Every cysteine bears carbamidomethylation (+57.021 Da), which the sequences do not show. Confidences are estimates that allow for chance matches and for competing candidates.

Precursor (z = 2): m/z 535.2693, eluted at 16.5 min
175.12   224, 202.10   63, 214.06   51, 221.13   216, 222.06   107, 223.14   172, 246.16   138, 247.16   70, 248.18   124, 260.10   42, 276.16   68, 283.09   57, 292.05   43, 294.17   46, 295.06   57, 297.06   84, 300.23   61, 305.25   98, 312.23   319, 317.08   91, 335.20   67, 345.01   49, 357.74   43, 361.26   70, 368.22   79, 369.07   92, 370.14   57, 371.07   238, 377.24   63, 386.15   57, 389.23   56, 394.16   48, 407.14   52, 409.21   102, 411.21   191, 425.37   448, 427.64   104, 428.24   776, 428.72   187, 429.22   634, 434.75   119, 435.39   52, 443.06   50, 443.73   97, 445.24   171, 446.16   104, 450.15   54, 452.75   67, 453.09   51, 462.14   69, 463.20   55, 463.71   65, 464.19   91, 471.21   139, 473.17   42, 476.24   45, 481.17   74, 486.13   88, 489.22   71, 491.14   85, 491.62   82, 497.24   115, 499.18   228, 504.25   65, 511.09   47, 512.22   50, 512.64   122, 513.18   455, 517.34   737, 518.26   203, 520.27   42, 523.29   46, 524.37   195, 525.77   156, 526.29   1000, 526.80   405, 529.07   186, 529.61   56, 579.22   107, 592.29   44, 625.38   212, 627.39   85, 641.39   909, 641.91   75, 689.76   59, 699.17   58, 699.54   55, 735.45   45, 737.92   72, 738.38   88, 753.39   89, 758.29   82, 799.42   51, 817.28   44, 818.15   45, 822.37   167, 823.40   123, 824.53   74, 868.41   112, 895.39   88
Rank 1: SNDQTVLHR, probability 99%
Modified residues: none | Elemental formula: C43H72N16O16 | Monoisotopic mass: 1068.5312 Da | Intensity explained: 24% | Source protein: Calmodulin (AB1Y20_001329, A0AB34KD48) | Location: 1091-1099
Fragment assignments: p-18(2+) 526.29; y3 425.37; y2 312.23; y1 175.12; y5 625.38; y4 524.37; b4 445.24; y7(2+) 434.75; y7 868.41; b3 317.08; y6 753.39; b8 895.39; b6-18 627.39; b2 202.10; y2-18 294.17; y6-18 735.45

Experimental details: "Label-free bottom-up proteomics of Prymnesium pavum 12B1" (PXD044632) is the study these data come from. The specimen is from Prymnesium parvum. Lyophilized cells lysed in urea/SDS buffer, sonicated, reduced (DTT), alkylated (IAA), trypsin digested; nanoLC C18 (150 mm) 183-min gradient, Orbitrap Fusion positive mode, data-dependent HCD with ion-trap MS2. Recorded for this sample: strain: 12B1; material: lyophilized cell pellet; extract: tryptic peptides (urea/SDS lysate). The digest was prepared with trypsin. The instrument was Orbitrap Fusion, and the fragmentation method was CID. Fragment masses are of low resolution, good to about 0.5 m/z.